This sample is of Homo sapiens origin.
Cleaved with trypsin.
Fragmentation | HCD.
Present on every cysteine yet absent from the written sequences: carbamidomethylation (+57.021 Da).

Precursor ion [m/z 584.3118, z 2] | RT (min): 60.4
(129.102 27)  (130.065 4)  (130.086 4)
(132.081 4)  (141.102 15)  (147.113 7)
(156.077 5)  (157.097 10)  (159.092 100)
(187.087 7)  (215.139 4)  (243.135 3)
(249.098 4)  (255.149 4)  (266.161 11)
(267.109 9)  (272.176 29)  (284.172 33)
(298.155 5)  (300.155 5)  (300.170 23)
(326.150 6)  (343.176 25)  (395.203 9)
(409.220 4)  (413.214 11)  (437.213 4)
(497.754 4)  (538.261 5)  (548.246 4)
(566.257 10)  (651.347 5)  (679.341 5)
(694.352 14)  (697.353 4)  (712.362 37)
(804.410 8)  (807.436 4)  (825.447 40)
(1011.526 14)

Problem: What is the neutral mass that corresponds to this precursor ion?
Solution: Neutral mass = 2 × (m/z − 1.00728) = 1166.609 Da.

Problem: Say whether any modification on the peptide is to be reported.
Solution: Affirmative: carbamylation on the N-terminus.

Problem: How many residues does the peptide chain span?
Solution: The peptide has 9 residues.

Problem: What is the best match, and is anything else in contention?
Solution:
1) (+43.01)-LWIEGIEHK: 0.99

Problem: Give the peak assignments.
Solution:
| m/z | ion |
|---|---|
| 159.092 | immonium W |
| 825.447 | y_7 |
| 712.362 | y_6 |
| 284.172 | y_2 |
| 272.176 | internal WI-CO |
| 129.102 | a_1 |
| 343.176 | b_2 |
| 300.170 | internal WI |
| 694.352 | y_6-H2O |
| 1011.526 | y_8 |
| 266.161 | y_2-H2O |
| 413.214 | y_3 |
| 157.097 | b_1 |
| 395.203 | y_3-H2O |
| 267.109 | internal EH |
| 147.113 | y_1 |
| 300.155 | internal IEG |
| 437.213 | internal GIEH |
| 497.754 | y_8-NH3++ |
| 249.098 | internal EH-H2O |
| 130.086 | y_1-NH3 |
| 807.436 | y_7-H2O |
| 215.139 | internal IE-CO |
| 243.135 | internal IE |

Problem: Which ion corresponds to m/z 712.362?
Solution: mz=712.362; ion=y_6; description=the last 6 residues (EGIEHK), charge 1+

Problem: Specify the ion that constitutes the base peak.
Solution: Peak m/z 159.092 -> immonium W: the immonium ion of tryptophan.

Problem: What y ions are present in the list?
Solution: y1, y2, y3, y6, y7 and y8.

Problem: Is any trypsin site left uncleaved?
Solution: No, none.